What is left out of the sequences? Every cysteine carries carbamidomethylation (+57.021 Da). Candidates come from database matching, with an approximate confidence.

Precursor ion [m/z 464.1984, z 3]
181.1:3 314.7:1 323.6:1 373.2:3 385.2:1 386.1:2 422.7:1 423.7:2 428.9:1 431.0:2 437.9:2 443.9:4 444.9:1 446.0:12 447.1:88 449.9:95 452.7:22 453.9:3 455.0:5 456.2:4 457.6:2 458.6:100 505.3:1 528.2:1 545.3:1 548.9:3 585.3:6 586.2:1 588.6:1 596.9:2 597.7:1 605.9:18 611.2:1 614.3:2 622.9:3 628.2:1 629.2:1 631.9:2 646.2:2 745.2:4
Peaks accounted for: 585.3 y5, 745.2 y6 +C, 373.2 y6(2+), 548.9 y9(2+) +SYT, 605.9 y10(2+) +N, 181.1 b1 +(carb)-H, 622.9 b10(2+), 596.9 y10-18(2+), 586.2 y5 13C
Plausible peptides:
- (carb)-HNSYTCEATHK (prob. 0.90)
Elemental formula: C56H83N19O21S | Monoisotopic mass: 1389.5732 Da | Matched intensity: 10% | Bond coverage: 5 of 10 | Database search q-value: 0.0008 | Order taken from the database: S3-T5, E7-H10

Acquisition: Digest: trypsin. For these measurements the instrument was Orbitrap Fusion and fragmentation was done by CID. Fragment m/z values are accurate only to about 0.5.